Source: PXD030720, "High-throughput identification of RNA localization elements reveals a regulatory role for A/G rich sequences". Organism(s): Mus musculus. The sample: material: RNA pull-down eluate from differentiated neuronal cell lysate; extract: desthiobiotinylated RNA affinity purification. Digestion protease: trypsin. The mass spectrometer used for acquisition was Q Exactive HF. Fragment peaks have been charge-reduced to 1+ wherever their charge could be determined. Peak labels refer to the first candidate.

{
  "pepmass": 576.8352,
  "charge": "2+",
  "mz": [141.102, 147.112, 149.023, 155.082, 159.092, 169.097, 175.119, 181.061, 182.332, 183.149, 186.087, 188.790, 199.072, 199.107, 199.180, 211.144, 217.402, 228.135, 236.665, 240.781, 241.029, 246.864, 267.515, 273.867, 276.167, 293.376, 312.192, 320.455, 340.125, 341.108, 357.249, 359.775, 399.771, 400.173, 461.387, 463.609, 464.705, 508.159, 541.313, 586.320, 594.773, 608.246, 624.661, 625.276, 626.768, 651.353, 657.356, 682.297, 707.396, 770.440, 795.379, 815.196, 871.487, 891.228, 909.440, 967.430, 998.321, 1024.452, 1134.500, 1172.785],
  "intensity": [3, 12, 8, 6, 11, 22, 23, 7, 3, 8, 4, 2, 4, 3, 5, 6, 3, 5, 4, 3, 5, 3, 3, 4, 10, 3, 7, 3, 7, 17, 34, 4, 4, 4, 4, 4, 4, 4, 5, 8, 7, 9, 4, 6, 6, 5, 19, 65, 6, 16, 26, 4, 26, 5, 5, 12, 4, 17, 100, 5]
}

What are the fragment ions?
147.112 y1 +K, 586.320 y6, 657.356 y7 +A, 770.440 y8 +L, 871.487 y9 +T, 541.313 y11^2+ +PL, 169.097 b2 +AP, 141.102 a2

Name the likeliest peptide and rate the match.
APLTLAGSPTPK
ID confidence: confident, 99%
Lower-ranked matches: none in contention

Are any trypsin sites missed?
Count: 0.